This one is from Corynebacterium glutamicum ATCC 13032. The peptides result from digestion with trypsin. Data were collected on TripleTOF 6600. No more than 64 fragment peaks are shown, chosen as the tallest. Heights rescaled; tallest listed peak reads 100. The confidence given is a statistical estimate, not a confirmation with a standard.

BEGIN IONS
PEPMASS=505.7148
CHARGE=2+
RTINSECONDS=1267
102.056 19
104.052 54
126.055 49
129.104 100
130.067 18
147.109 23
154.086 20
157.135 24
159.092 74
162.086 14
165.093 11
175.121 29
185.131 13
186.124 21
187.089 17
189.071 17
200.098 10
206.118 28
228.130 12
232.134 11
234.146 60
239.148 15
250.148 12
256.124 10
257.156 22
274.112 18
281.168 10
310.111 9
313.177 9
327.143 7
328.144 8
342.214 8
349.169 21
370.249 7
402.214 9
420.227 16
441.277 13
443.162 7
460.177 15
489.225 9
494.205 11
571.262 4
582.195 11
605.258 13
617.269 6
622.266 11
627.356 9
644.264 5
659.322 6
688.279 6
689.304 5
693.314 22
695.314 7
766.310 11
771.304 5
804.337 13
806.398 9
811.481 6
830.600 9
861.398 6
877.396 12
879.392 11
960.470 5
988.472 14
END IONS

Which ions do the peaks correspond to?
y2 (234.146) | y3 (349.169) | y6 (693.314) | y8 (879.392) | b2 (189.071) | y1-H2O (129.104) | y5-H2O (489.225) | y7-H2O (804.337) | immonium E (102.056) | immonium M (104.052) | immonium W (159.092)

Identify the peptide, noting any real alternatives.
MGEWSADSK
Confidence: 99%

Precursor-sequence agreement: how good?
From the calculated m/z, 505.7160, an error of -2.4 ppm follows.